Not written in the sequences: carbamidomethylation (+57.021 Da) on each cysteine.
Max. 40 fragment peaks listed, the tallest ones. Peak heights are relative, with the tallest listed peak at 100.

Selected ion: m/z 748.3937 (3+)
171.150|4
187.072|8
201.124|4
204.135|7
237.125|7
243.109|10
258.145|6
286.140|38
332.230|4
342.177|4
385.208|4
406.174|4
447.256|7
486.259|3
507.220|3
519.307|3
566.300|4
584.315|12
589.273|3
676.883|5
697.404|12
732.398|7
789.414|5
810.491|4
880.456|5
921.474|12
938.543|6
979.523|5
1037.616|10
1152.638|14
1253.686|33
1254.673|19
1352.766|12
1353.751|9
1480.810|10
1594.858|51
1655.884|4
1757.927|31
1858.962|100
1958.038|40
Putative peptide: ADVVTYNQVTDVQILHDKGK
Confidence: 99%
PTMs: none | Precursor mass error: -0.0 ppm | Intensity explained: 90% | Cleavages seen: 17 of 19 | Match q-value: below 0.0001 | Observed mass: 2242.159 Da
Peak annotations:
171.150|4 ?
187.072|8 b2+
201.124|4 VT internal
204.135|7 y2+
237.125|7 ?
243.109|10 NQ internal
258.145|6 a3+
286.140|38 b3+
332.230|4 y3+
342.177|4 NQV internal
385.208|4 b4+
406.174|4 YNQ internal
447.256|7 y4+
486.259|3 b5+
507.220|3 TYNQ internal
519.307|3 y9++
566.300|4 y5-H2O+
584.315|12 y5+
589.273|3 ?
676.883|5 y12++
697.404|12 y6+
732.398|7 y13-NH3++
789.414|5 y14-NH3++
810.491|4 y7+
880.456|5 ?
921.474|12 y16-NH3++
938.543|6 y8+
979.523|5 y17++
1037.616|10 y9+
1152.638|14 y10+
1253.686|33 y11+
1254.673|19 ?
1352.766|12 y12+
1353.751|9 ?
1480.810|10 y13+
1594.858|51 y14+
1655.884|4 ?
1757.927|31 y15+
1858.962|100 y16+
1958.038|40 y17+

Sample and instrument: The material is from Salmonella enterica subsp. enterica serovar Typhimurium str. 14028S. Conditions of this sample: strain: 14028s (NCTC 12023); genotype: wild type; material: whole cell lysate; treatment: growth temperature 20 °C; medium: LB medium. Digestion protease: trypsin. The mass spectrometer used for acquisition was Q Exactive.